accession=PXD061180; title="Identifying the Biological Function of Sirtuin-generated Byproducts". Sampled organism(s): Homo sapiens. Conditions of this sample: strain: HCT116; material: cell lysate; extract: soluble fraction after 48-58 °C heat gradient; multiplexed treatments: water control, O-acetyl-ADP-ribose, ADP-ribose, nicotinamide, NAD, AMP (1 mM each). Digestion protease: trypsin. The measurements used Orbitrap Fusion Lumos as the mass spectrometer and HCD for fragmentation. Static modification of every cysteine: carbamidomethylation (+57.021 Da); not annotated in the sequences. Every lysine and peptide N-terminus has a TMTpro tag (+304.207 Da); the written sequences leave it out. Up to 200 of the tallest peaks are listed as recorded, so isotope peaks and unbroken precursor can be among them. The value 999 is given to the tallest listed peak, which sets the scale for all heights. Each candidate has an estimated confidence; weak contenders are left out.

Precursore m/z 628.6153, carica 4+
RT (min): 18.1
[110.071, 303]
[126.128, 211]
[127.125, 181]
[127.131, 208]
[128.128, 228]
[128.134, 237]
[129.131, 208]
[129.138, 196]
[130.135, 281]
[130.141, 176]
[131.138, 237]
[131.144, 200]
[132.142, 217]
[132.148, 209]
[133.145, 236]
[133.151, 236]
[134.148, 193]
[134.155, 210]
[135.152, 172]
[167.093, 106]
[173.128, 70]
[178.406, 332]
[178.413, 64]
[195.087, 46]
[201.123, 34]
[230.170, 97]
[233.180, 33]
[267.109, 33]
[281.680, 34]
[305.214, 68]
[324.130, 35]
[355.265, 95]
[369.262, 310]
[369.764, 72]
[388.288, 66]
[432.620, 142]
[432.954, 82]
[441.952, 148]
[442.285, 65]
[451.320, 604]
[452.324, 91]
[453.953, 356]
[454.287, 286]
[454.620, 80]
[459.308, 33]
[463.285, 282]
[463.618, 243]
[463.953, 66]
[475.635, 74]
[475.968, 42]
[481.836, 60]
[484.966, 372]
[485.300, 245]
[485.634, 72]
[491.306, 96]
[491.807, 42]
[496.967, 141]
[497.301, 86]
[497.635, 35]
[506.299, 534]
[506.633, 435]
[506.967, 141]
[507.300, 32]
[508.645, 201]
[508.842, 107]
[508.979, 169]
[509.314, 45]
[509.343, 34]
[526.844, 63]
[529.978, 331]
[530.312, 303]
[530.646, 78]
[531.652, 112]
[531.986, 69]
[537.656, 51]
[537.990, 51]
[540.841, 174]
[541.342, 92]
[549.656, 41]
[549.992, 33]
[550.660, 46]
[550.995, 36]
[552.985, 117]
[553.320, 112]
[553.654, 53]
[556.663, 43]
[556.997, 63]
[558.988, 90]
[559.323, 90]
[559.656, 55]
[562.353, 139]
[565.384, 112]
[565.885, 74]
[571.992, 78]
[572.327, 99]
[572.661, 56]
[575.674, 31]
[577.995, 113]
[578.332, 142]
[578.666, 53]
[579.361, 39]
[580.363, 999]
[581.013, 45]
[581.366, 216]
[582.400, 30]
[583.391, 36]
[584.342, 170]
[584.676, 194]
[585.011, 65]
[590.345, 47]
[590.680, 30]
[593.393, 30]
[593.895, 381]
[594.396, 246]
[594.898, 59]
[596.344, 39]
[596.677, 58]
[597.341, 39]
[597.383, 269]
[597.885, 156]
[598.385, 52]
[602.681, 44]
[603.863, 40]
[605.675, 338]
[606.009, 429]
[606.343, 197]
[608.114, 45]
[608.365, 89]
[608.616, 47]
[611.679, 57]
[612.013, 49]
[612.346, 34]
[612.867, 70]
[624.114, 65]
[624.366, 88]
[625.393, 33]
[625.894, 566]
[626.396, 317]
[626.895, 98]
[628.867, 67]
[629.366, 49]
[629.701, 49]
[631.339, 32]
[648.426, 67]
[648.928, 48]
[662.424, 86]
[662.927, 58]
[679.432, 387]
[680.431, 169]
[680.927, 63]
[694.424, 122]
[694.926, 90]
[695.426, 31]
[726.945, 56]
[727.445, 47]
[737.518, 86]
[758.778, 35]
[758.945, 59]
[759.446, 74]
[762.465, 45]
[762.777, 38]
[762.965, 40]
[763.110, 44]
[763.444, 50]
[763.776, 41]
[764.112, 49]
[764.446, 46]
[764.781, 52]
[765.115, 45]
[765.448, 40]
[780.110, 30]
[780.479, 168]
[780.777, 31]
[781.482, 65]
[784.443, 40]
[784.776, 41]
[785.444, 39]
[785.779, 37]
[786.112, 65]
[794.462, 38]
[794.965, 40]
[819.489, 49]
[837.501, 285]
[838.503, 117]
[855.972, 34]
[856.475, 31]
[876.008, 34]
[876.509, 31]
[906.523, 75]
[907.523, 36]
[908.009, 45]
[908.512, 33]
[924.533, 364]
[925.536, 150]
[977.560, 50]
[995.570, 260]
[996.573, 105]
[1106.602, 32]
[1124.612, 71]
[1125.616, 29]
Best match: KPM[Oxidation]VLGHEASGTVEK
Conf.: 99%
PTMs: oxidation on M3
Calculated monoisotopic mass: 2510.4348 Da
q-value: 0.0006
Protein match: Sorbitol dehydrogenase (SORD, Q00796)
Taxon: Homo sapiens
Order taken from the database: P2-M3
Peak labels:
ion	m/z
y1	451.320
y2	580.363
y3	679.432
y4	780.479
y5	837.501
y6	924.533
y7	995.570
y8	1124.612
y9²⁺	631.339
b1	737.518
b1²⁺	369.262
b3²⁺	491.306
b4²⁺	540.841
b5²⁺	597.383
b6²⁺	625.894
b7²⁺	694.424
b7³⁺	463.285
b8²⁺	758.945
b8³⁺	506.299
b9²⁺	794.462
b9³⁺	529.978
b10³⁺	558.988
b11³⁺	577.995
b12³⁺	611.679
y2-H2O	562.353
y2-H2O²⁺	281.680
y4-H2O	762.465
y5-H2O	819.489
y6-H2O	906.523
y7-H2O	977.560
y8-H2O	1106.602
b12-H2O²⁺	908.009
precursor-H2O⁴⁺	624.114
precursor-NH3⁴⁺	624.366
internal GH-CO	167.093
internal TV-CO	173.128
internal GH	195.087
internal TV	201.123
internal HE	267.109
internal GHE	324.130
imm H	110.071
tag ion	305.214
tag reporter	126.128
tag reporter	127.125
tag reporter	127.131
tag reporter	128.128
tag reporter	128.134
tag reporter	129.131
tag reporter	129.138
tag reporter	130.135
tag reporter	130.141
tag reporter	131.138
tag reporter	131.144
tag reporter	132.142
tag reporter	132.148
tag reporter	133.145
tag reporter	133.151
tag reporter	134.148
tag reporter	134.155
tag reporter	135.152
b1²⁺ M+1	369.764
y1 M+1	452.324
b7³⁺ M+1	463.618
b7³⁺ M+2	463.953
b3²⁺ M+1	491.807
b8³⁺ M+1	506.633
b8³⁺ M+2	506.967
b8³⁺ M+3	507.300
b9³⁺ M+1	530.312
b9³⁺ M+2	530.646
b4²⁺ M+1	541.342
b10³⁺ M+1	559.323
b10³⁺ M+2	559.656
b11³⁺ M+1	578.332
b11³⁺ M+2	578.666
y2 M+1	581.366
b5²⁺ M+1	597.885
b5²⁺ M+2	598.385
b12³⁺ M+1	612.013
b12³⁺ M+2	612.346
b6²⁺ M+1	626.396
b6²⁺ M+2	626.895
y3 M+1	680.431
b7²⁺ M+1	694.926
b7²⁺ M+2	695.426
b8²⁺ M+1	759.446
y4 M+1	781.482
b9²⁺ M+1	794.965
y5 M+1	838.503
y6-H2O M+1	907.523
b12-H2O²⁺ M+1	908.512
y6 M+1	925.536
y7 M+1	996.573
y8 M+1	1125.616